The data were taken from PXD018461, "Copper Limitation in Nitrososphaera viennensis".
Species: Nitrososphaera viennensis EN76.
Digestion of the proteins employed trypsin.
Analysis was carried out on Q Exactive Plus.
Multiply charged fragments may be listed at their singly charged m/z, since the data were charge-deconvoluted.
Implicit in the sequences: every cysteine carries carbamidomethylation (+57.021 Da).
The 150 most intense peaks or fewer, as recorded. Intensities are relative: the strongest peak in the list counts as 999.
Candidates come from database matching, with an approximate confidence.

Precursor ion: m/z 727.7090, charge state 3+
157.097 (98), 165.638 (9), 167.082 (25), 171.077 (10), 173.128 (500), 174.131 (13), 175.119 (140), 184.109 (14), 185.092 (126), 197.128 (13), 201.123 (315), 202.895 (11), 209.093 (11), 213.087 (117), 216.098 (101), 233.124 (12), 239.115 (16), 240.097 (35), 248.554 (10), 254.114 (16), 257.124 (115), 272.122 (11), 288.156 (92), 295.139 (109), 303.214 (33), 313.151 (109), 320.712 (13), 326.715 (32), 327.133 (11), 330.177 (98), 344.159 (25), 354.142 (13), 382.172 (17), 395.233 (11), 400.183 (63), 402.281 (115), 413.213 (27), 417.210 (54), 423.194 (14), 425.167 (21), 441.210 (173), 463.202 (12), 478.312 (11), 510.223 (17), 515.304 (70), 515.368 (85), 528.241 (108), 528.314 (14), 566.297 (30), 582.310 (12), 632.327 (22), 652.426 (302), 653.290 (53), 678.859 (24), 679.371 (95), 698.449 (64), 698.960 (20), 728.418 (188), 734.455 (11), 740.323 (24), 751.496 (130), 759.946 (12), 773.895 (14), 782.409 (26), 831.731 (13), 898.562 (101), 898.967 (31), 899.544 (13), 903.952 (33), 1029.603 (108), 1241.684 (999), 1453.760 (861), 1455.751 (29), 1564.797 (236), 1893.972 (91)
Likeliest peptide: SLSPSQQPDPDMFVHIVKR
Probability: 99%
Bonds covered: 14 of 18 | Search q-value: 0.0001 | From protein: 4-hydroxybutyryl-CoA dehydratase (NVIE_017160, A0A060HL93) | Location: 156-174 | Organism: Nitrososphaera viennensis | Residues the ladder does not order: S1-L2, S5-Q7, P10-D11
Ions assigned: internal SP-CO 157.097; internal SP-H2O 167.082; a2+ 173.128; a2+ isotope 174.131; y1+ 175.119; internal SP 185.092; b2+ 201.123; internal PD 213.087; internal SQ 216.098; internal SPS-H2O 254.114; internal QQ 257.124; internal SPS 272.122; b3+ 288.156; internal PSQ-H2O 295.139; y2+ 303.214; internal PSQ 313.151; y5++ 326.715; internal SQQ 344.159; internal SPSQ 400.183; y3+ 402.281; internal PDPD 425.167; internal PSQQ 441.210; internal HIVK 478.312; y8++ 515.304; y4+ 515.368; y5+ 652.426; internal PSQQPD 653.290; y11++ 678.859; y6+ 751.496; y13-H2O++ 782.409; y7+ 898.562; y15++ 898.967; y8+ 1029.603; y10+ 1241.684; y12+ 1453.760; y13-NH3+ 1564.797; y16+ 1893.972